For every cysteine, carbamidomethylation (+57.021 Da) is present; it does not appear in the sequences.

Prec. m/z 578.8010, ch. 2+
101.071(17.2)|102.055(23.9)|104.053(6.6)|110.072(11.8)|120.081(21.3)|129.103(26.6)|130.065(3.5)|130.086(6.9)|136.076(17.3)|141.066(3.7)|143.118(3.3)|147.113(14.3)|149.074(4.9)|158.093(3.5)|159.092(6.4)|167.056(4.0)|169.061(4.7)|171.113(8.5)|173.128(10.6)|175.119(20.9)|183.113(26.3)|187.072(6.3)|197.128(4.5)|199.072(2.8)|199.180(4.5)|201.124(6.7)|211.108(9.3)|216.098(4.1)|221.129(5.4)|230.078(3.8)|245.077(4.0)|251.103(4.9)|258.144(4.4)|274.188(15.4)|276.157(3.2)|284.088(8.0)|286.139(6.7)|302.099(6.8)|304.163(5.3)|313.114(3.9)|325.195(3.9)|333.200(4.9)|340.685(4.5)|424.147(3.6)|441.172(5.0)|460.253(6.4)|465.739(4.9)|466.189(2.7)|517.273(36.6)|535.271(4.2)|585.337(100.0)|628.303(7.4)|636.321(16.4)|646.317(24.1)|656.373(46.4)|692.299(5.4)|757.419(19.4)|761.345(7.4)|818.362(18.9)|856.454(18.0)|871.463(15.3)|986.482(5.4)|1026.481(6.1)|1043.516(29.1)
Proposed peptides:
* IGN(deam)NTAPARLE: secure, 99%
Modifications: deamidation on N3
Chemical formula: C48H81N15O18
Protein match: 73 kDa paraflagellar rod protein (Tb03.26J7.510, Q580L2)
Protein positions: 579-589
Order not shown by the fragments: P7-E11
Annotation: 585.337: y5, 656.373: y6, 757.419: y7, 871.463: y8, 986.482: y9, 1043.516: y10, 171.113: b2, 286.139: b3, 1026.481: y10-NH3, 143.118: a2, 258.144: a3, 102.055: imm. E

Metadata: The biological source of the sample is Trypanosoma brucei. Conditions of this sample: material: cells; time: bloodstream form. Protein digestion was performed with trypsin. Mass spectrometer used: Q Exactive. Multiply charged fragments may be listed at their singly charged m/z, since the data were charge-deconvoluted.